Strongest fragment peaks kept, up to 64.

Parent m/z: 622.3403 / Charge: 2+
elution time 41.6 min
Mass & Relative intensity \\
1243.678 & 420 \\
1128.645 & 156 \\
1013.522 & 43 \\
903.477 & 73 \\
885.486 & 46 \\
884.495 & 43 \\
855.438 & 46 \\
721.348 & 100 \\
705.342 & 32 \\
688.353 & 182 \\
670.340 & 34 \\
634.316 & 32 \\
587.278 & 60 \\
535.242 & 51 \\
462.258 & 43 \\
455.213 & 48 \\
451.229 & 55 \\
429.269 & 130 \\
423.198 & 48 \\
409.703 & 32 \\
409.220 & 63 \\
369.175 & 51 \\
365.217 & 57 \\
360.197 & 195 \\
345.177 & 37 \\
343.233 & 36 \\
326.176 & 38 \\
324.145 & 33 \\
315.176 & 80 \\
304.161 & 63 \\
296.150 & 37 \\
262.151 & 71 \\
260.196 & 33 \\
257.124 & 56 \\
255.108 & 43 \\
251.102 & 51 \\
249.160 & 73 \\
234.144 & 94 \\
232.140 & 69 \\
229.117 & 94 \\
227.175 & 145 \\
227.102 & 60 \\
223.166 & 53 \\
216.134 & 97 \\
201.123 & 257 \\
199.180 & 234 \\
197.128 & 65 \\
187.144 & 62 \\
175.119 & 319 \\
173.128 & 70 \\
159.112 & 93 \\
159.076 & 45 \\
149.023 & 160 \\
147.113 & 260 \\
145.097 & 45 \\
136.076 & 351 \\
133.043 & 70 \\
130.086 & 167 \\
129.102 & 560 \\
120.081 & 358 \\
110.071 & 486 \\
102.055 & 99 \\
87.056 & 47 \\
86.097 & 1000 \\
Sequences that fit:
- DRATLVLDGQR, probability 0.90
Error: -1.6 ppm; Cleavages seen: 3 of 10; Stretches of unproven order: R2-D8, G9-Q10
Fragment annotation:
imm L/I	86.097
y1	175.119
b2-NH3	255.108
a3	315.176
y3	360.197
b9-H2O++	462.258
y6-NH3	670.340
b8	884.495
y10	1128.645
parent	1243.678

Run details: The sample under study is from Schistosoma mansoni. Experimental condition: material: male head; time: adult, 45 days after mouse infection; sex: male. The digestion used trypsin.